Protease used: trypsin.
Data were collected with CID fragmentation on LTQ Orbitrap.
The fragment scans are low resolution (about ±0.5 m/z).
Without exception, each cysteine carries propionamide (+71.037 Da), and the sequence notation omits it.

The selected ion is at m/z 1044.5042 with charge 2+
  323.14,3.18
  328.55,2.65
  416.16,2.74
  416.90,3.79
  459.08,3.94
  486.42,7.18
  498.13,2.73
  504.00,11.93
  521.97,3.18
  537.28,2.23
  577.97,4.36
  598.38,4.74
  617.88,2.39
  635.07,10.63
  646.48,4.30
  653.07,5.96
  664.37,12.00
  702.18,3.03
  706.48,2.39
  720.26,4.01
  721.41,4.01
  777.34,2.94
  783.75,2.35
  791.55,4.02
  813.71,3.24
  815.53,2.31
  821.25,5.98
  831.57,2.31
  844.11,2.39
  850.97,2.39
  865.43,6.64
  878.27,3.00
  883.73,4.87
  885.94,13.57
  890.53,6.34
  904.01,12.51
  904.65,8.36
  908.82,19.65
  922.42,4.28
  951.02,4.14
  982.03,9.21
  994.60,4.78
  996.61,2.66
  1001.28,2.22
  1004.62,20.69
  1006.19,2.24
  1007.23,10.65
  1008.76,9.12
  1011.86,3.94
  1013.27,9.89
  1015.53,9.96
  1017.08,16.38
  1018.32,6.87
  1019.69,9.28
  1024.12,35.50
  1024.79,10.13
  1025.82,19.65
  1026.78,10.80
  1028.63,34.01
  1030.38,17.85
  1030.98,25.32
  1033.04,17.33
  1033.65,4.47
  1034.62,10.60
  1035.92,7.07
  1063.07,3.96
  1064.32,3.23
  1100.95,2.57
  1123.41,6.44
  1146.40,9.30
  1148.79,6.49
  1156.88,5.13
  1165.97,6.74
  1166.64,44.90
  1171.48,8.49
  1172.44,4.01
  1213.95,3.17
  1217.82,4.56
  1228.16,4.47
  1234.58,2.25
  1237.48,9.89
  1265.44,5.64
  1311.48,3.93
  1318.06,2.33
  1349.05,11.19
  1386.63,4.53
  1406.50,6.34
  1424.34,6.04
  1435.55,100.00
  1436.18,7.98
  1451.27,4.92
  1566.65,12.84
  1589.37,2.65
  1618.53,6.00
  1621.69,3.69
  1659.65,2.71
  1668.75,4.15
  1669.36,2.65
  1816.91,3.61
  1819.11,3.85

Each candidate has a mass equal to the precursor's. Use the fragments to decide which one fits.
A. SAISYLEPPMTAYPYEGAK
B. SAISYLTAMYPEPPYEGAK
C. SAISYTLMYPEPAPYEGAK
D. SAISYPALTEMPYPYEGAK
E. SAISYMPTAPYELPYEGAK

E
Per candidate, the matched b and y ions number 10 for A, 11 for B, 10 for C, 11 for D and 18 for E.

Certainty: 0.99
Peaks accounted for:
mz,ion
504.00,b_5-H2O
635.07,b_6-H2O
653.07,b_6
664.37,y_6
777.34,y_7
865.43,y_15²⁺
908.82,y_16²⁺
922.42,b_9
1166.64,y_10
1237.48,y_11
1311.48,b_12
1406.50,b_13-H2O
1435.55,y_13
1566.65,y_14
1816.91,y_16